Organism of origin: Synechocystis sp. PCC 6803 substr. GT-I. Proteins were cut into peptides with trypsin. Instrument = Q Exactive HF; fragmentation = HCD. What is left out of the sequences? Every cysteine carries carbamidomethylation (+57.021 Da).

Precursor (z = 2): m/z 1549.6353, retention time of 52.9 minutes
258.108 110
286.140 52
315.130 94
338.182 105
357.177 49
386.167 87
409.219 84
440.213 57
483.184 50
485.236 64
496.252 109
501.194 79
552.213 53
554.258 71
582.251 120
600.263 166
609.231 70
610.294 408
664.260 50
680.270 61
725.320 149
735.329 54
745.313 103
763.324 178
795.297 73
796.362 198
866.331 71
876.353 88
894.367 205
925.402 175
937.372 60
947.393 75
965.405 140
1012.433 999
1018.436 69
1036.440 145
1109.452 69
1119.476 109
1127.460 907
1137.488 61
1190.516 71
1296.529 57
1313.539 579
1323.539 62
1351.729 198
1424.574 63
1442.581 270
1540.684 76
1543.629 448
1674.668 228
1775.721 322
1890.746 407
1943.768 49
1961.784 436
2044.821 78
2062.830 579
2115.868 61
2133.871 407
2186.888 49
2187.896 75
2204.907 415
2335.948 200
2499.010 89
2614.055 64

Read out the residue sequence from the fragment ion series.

The 2+ precursor at m/z 1549.6353 corresponds to a neutral mass of 3097.256 Da.

The y series is read from the C-terminus and starts from water plus a proton (19.018):
y2 338.182: +319.164 = a gap (could be R + Y, in either order)
y3 409.219: +71.037 = A
y4 496.252: +87.033 = S
y5 610.294: +114.042 = N
y6 725.320: +115.026 = D
y7 796.362: +71.042 = A
y8 925.402: +129.040 = E
y9 1012.433: +87.031 = S
y10 1127.460: +115.027 = maybe D
y11 1313.539: +186.079 = W
y12 1442.581: +129.042 = E
y13 1543.629: +101.048 = T
y14 1674.668: +131.039 = M
y15 1775.721: +101.053 = T
y16 1890.746: +115.025 = D
y17 1961.784: +71.038 = A
y18 2062.830: +101.046 = T
y19 2133.871: +71.041 = A
y20 2204.907: +71.036 = A
y21 2335.948: +131.041 = M
y22 2499.010: +163.062 = Y
y23 2614.055: +115.045 = D
Between the last y ion and the whole peptide (MH+): 484.21 = a gap, not read here

b ions in order from the N-terminus, measured from a proton (1.007):
b(n) 286.140: +285.133 = a gap (could be E + R, or V + W, in either order)
b(n) 357.177: +71.037 = A
b(n) 485.236: +128.059 = a gap (could be Q, or A + G, in either order)
b(n) 600.263: +115.027 = D
b(n) 763.324: +163.061 = Y
b(n) 894.367: +131.043 = M
b(n) 965.405: +71.038 = A
b(n) 1036.440: +71.035 = A
b(n) 1137.488: +101.048 = T

Sequence with mass gaps: [gap 285.133]A[gap 128.059]DYMAATADTMTEW[gap 115.027]SEADNSA[gap 319.164].

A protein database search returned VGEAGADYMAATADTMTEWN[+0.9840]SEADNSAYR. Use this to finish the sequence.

VGE weighs 285.132, for the gap of 285.133.
GA weighs 128.059, for the gap of 128.059.
N[+0.9840] weighs 115.027, for the gap of 115.027.
YR weighs 319.164, for the gap of 319.164.
Whole peptide: calculated 3097.255 Da, measured 3097.256.

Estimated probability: 98%
Explained peaks: [(258.108, "int(GEA)"), (286.140, "b3"), (315.130, "int(GEAG)"), (338.182, "y2"), (357.177, "b4"), (409.219, "y3"), (485.236, "b6"), (496.252, "y4"), (582.251, "b7-H2O"), (600.263, "b7"), (610.294, "y5"), (725.320, "y6"), (735.329, "a8"), (745.313, "b8-H2O"), (763.324, "b8"), (796.362, "y7"), (876.353, "b9-H2O"), (894.367, "b9"), (925.402, "y8"), (937.372, "y16-NH3++"), (947.393, "b10-H2O"), (965.405, "b10"), (1012.433, "y9"), (1018.436, "b11-H2O"), (1036.440, "b11"), (1109.452, "y10-H2O"), (1119.476, "b12-H2O"), (1127.460, "y10"), (1137.488, "b12"), (1190.516, "b13-H2O"), (1313.539, "y11"), (1442.581, "y12"), (1543.629, "y13"), (1674.668, "y14"), (1775.721, "y15"), (1890.746, "y16"), (1943.768, "y17-H2O"), (1961.784, "y17"), (2044.821, "y18-H2O"), (2062.830, "y18"), (2115.868, "y19-H2O"), (2133.871, "y19"), (2186.888, "y20-H2O"), (2187.896, "y20-NH3"), (2204.907, "y20"), (2335.948, "y21"), (2499.010, "y22"), (2614.055, "y23")]